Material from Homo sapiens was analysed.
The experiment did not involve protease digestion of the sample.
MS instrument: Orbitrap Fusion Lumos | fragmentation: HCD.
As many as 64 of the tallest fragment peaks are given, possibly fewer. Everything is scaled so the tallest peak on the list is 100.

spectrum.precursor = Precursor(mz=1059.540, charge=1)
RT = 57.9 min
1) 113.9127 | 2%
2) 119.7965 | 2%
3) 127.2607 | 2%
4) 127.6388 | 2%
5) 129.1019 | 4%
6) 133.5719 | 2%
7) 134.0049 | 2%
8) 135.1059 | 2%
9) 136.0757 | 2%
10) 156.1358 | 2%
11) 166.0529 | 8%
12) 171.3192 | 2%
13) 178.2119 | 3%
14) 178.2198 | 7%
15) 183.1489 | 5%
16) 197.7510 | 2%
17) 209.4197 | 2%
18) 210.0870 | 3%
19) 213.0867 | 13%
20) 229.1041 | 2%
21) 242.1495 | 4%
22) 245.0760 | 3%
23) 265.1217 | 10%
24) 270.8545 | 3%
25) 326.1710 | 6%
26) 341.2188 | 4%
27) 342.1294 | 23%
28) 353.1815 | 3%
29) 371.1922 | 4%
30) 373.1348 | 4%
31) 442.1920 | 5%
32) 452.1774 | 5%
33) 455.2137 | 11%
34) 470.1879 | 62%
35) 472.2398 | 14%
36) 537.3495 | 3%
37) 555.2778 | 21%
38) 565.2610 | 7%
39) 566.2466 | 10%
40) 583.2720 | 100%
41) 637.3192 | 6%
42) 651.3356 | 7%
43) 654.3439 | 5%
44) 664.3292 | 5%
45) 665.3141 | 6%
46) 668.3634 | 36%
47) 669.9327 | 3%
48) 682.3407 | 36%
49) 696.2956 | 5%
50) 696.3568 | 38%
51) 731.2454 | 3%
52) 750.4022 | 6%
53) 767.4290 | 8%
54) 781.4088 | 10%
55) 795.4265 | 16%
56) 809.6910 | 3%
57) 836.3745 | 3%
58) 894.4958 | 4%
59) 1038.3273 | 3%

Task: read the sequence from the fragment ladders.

A precursor at m/z 1059.540 with charge 1+ means a neutral mass of 1058.533 Da.

b series, reading in from the N-terminus, initial value a proton (1.007):
b ion 326.1710: +325.1637 = an unresolved gap
b ion 455.2137: +129.0427 = E
b ion 583.2720: +128.0583 = Q
b ion 696.3568: +113.0848 = L/I
b ion 795.4265: +99.0697 = V
b ion 894.4958: +99.0693 = V
Last b ion to whole peptide (MH+, less water): 147.03 = M(+15.99)

These steps get as far as [325.1637]EQLVVM[Oxidation], leaving the gaps open. Any L could be I.

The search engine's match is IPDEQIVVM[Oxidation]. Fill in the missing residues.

325.1637: IPD, 325.164 by calculation
Its calculated mass is 1058.532 Da, and the precursor gives 1058.533.

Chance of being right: 0.99
Marked peaks:
166.0529 y1
183.1489 a2
265.1217 y2
326.1710 b3
341.2188 internal QIV
342.1294 internal PDE
353.1815 internal EQI-H2O
371.1922 internal EQI
373.1348 internal DEQ
455.2137 b4
470.1879 internal PDEQ
555.2778 a5
565.2610 b5-H2O
566.2466 b5-NH3
583.2720 b5
668.3634 a6
682.3407 internal PDEQIV
696.3568 b6
767.4290 a7
795.4265 b7
894.4958 b8